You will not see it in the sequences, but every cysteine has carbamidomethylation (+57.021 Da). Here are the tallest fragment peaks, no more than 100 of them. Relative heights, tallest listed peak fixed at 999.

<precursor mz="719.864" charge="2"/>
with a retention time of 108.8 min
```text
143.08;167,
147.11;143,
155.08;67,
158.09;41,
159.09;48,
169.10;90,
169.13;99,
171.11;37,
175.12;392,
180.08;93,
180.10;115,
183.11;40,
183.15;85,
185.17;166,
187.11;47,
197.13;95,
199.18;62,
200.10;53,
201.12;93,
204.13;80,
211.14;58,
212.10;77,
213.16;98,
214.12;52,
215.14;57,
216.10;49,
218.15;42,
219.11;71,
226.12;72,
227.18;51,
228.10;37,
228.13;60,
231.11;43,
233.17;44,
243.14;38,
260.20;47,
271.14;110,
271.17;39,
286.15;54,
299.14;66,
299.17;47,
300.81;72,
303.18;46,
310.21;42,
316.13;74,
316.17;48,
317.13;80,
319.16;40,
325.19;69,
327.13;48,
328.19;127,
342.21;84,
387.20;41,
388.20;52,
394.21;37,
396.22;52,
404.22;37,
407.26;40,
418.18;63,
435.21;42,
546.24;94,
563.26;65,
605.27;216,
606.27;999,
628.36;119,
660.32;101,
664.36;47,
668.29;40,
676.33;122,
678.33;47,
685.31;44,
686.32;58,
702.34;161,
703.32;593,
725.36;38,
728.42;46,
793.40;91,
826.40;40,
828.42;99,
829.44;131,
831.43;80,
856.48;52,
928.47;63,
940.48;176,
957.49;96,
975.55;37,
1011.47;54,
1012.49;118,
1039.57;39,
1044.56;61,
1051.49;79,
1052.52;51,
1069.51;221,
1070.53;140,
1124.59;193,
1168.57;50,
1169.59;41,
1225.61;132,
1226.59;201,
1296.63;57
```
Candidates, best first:
- AAAGVEFEEQFLK - high
Elemental formula: C66H99N15O21; Matched intensity: 16%; Bonds covered: 10 of 12; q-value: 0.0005; Protein: Glutathione S-transferase alpha-3 (Gsta3, P04904); Precursor neutral mass: 1437.713 Da; Residues whose order the peaks leave open: E9-Q10
Marked peaks:
143.08 → b2
147.11 → y1
214.12 → b3
243.14 → a4
260.20 → y2
271.14 → b4
388.20 → y6-H2O++
407.26 → y3
664.36 → y5
793.40 → y6
940.48 → y7
1051.49 → y8-H2O
1069.51 → y8
1168.57 → y9
1225.61 → y10
1296.63 → y11

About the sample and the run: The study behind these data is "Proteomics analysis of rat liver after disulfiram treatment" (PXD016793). The sample was prepared from Rattus norvegicus. Experimental condition: strain: Sprague-Dawley; material: liver; treatment: disulfiram; dose: 100 mg/kg body weight; medium: standard diet; time: 12 weeks. Digestion was done with trypsin. Mass spectrometer Q Exactive, fragmentation HCD.